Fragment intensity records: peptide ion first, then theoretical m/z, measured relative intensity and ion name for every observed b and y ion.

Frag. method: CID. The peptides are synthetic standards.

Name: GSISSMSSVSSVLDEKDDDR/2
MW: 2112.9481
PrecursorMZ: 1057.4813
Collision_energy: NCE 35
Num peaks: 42
345.177 2 b4
405.173 8 y3
432.209 1 b5
520.200 10 y4
563.249 3 b6
596.278 5 y10^2+
648.295 15 y5
650.281 2 b7
689.328 2 y12^2+
737.313 5 b8
776.360 5 y14^2+
777.337 54 y6
797.885 3 b16^2+
836.382 6 b9
841.880 7 y15^2+
855.399 2 b17^2+
885.397 13 y16^2+
892.364 37 y7
912.912 3 b18^2+
923.414 4 b10
928.913 19 y17^2+
970.425 3 b19^2+
985.455 15 y18^2+
1005.448 46 y8
1010.446 3 b11
1104.517 24 y9
1109.514 3 b12
1191.549 34 y10
1222.598 2 b13
1278.581 100 y11
1337.625 8 b14
1377.649 23 y12
1464.681 21 y13
1466.668 3 b15
1551.713 27 y14
1594.763 2 b16
1682.754 6 y15
1709.790 10 b17
1769.786 3 y16
1824.817 23 b18
1856.818 1 y17
1939.844 9 b19

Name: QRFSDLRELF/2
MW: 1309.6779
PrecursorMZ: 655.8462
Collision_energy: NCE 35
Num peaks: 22
279.170 2 y2
285.167 3 b2
339.203 1 y5^2+
374.193 1 b6^2+
408.213 1 y3
432.235 1 b3
440.232 1 y7^2+
452.243 5 b7^2+
516.765 11 b8^2+
519.267 2 b4
564.314 10 y4
573.307 40 b9^2+
634.294 94 b5
677.398 100 y5
747.378 2 b6
792.425 1 y6
879.457 2 y7
903.480 1 b7
1026.526 6 y8
1032.522 4 b8
1145.606 1 b9
1182.627 2 y9

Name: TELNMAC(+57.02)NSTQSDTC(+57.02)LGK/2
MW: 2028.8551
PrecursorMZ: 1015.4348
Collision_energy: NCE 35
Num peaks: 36
317.218 7 y3
344.182 4 b3
458.225 8 b4
477.249 23 y4
505.235 1 y9^2+
578.297 34 y5
589.265 15 b5
660.302 14 b6
685.787 2 y12^2+
693.324 26 y6
721.306 4 y13^2+
780.356 88 y7
786.826 6 y14^2+
820.333 11 b7
843.848 35 y15^2+
900.390 82 y16^2+
908.414 31 y8
934.376 15 b8
964.911 1 y17^2+
1009.462 4 y9
1021.408 2 b9
1096.494 46 y10
1122.455 8 b10
1210.537 56 y11
1250.514 21 b11
1337.546 9 b12
1370.568 100 y12
1441.605 80 y13
1452.573 14 b13
1553.621 9 b14
1572.645 21 y14
1686.688 6 y15
1713.651 8 b15
1799.772 1 y16
1826.735 15 b16
1883.757 3 b17

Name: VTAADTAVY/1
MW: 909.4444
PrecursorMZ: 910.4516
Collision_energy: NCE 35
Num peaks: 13
272.160 1 b3
281.150 1 y2
343.198 1 b4
352.187 1 y3
453.234 1 y4
458.225 7 b5
559.272 6 b6
568.261 1 y5
630.309 43 b7
639.298 1 y6
710.336 2 y7
729.378 100 b8
811.383 1 y8

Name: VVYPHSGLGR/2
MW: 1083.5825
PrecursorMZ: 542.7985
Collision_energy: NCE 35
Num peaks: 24
175.119 7 y1
199.144 16 b2
232.140 2 y2
245.143 1 y5^2+
313.672 74 y6^2+
342.179 1 b6^2+
345.224 2 y3
362.198 58 y7^2+
362.207 58 b3
402.246 6 y4
427.232 1 b8^2+
443.730 100 y8^2+
459.260 1 b4
489.278 15 y5
493.264 8 y9^2+
596.319 3 b5
626.337 6 y6
683.351 6 b6
723.390 82 y7
740.373 1 b7
853.457 1 b8
886.453 23 y8
910.478 4 b9
985.521 1 y9

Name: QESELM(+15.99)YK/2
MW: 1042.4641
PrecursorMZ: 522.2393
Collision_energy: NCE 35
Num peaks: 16
147.113 1 y1
258.108 7 b2
310.176 49 y2
345.140 1 b3
350.173 1 y5^2+
393.689 25 y6^2+
457.212 95 y3
458.210 16 y7^2+
474.183 1 b4
570.296 100 y4
587.267 1 b5
699.338 17 y5
734.303 2 b6
786.370 40 y6
897.366 2 b7
915.413 2 y7

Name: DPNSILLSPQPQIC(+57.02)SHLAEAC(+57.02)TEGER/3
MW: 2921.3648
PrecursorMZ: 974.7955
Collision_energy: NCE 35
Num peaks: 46
304.162 1 y2
327.130 1 b3
361.183 1 y3
376.156 1 y6^2+
411.674 1 y7^2+
414.162 3 b4
490.226 1 y4
527.246 8 b5
568.256 1 y10^2+
640.330 10 b6
680.302 3 y12^2+
751.304 3 y6
753.414 27 b7
760.317 3 y13^2+
822.341 11 y7
840.446 21 b8
880.888 3 y15^2+
894.441 3 b16^2+
929.415 19 y16^2+
937.499 5 b9
951.384 5 y8
986.501 1 b18^2+
993.444 5 y17^2+
1022.421 3 y9
1041.970 99 y18^2+
1051.023 2 b19^2+
1065.557 3 b10
1085.486 100 y19^2+
1086.541 22 b20^2+
1135.505 3 y10
1142.028 24 y20^2+
1162.610 2 b11
1166.557 1 b21^2+
1198.570 68 y21^2+
1255.112 14 y22^2+
1272.564 1 y11
1281.602 3 b23^2+
1290.669 2 b12
1298.628 7 y23^2+
1355.650 2 y24^2+
1359.596 2 y12
1374.634 1 b25^2+
1403.753 2 b13
1519.626 2 y13
1563.784 1 b14
1857.822 1 y16

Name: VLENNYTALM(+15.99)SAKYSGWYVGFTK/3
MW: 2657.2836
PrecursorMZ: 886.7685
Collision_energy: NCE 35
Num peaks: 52
248.160 1 y2
276.163 1 y5^2+
342.202 2 b3
395.229 2 y3
450.734 1 y7^2+
452.250 4 y4
456.245 2 b4
479.245 1 y8^2+
522.761 1 y9^2+
551.319 4 y5
570.288 3 b5
604.293 3 y10^2+
668.340 6 y11^2+
703.859 2 y12^2+
714.382 8 y6
726.364 2 b13^2+
733.352 5 b6
747.375 11 y13^2+
807.895 4 b14^2+
820.893 12 y14^2+
834.399 5 b7
851.411 12 b15^2+
877.435 30 y15^2+
900.461 5 y7
905.436 2 b8
912.953 20 y16^2+
957.483 11 y8
963.477 52 y17^2+
1018.520 3 b9
1044.515 24 y9
1045.009 24 y18^2+
1054.493 3 b18^2+
1102.030 23 y19^2+
1104.027 2 b19^2+
1132.538 3 b20^2+
1159.052 51 y20^2+
1165.556 2 b10
1206.073 3 b21^2+
1207.578 8 y10
1223.573 100 y21^2+
1252.588 1 b11
1256.596 2 b22^2+
1280.115 3 y22^2+
1323.625 2 b12
1335.673 1 y11
1406.710 1 y12
1451.720 1 b13
1493.742 1 y13
1614.783 1 b14
1701.815 1 b15
1753.862 1 y15
1944.916 1 b17

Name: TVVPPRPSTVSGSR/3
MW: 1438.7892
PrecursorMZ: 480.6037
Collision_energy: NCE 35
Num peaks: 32
175.119 1 y1
201.123 15 b2
203.606 1 y4^2+
253.140 1 y5^2+
262.151 1 y2
300.192 11 b3
319.172 1 y3
325.703 1 b6^2+
347.180 1 y7^2+
374.229 1 b7^2+
395.706 1 y8^2+
397.245 1 b4
406.204 1 y4
417.745 1 b8^2+
468.269 1 b9^2+
473.757 1 y9^2+
494.297 1 b5
505.273 1 y5
517.803 1 b10^2+
522.283 4 y10^2+
570.810 100 y11^2+
589.830 1 b12^2+
606.321 1 y6
620.344 100 y12^2+
633.346 1 b13^2+
650.398 1 b6
669.878 1 y13^2+
747.451 1 b7
790.405 1 y8
834.483 1 b8
935.531 1 b9
1034.599 1 b10

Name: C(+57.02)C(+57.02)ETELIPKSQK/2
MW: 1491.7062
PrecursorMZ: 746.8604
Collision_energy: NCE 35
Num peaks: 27
275.171 1 y2
321.069 4 b2
350.721 1 y6^2+
362.203 7 y3
407.263 1 y7^2+
450.111 7 b3
490.298 2 y4
522.308 1 y9^2+
551.159 4 b4
566.262 1 b9^2+
587.351 100 y5
609.778 1 b10^2+
666.845 1 y11^2+
673.808 3 b11^2+
680.201 5 b5
700.435 18 y6
793.286 17 b6
813.519 11 y7
906.370 21 b7
942.562 7 y8
1003.422 1 b8
1043.609 10 y9
1131.517 1 b9
1172.652 6 y10
1218.549 1 b10
1332.683 1 y11
1346.608 2 b11

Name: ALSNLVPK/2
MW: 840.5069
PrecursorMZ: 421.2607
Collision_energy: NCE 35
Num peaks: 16
147.113 1 y1
185.128 26 b2
244.166 44 y2
272.160 2 b3
285.684 1 y5^2+
329.200 1 y6^2+
343.234 9 y3
385.742 6 y7^2+
386.203 6 b4
456.318 2 y4
499.287 6 b5
570.361 6 y5
598.356 30 b6
657.393 100 y6
695.409 2 b7
770.477 1 y7

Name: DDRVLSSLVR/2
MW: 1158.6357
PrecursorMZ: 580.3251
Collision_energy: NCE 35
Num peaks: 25
175.119 2 y1
231.061 1 b2
274.187 1 y2
281.171 1 y5^2+
300.161 1 b5^2+
343.677 1 b6^2+
387.162 2 b3
387.193 2 b7^2+
387.248 2 y7^2+
387.271 2 y3
443.735 1 b8^2+
465.298 52 y8^2+
474.303 1 y4
486.231 1 b4
493.269 1 b9^2+
522.812 100 y9^2+
561.336 4 y5
599.315 1 b5
674.420 7 y6
686.347 1 b6
773.379 8 b7
773.488 8 y7
886.463 4 b8
985.531 5 b9
1044.616 1 y9